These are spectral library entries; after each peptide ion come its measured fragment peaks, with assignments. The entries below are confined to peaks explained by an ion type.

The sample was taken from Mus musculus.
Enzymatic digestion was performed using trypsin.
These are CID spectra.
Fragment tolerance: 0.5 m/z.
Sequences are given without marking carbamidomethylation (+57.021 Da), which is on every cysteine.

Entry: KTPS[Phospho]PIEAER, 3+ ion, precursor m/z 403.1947
352.74 21 b6^2
368.15 5 b7-98^2
370.60 100 p-98^3
375.15 9 y3
376.14 2 y3 13C
417.13 6 b7^2
489.85 4 y8^2
504.22 23 y4
505.26 4 y4 13C
704.36 3 b6
Confidence in the match: highly likely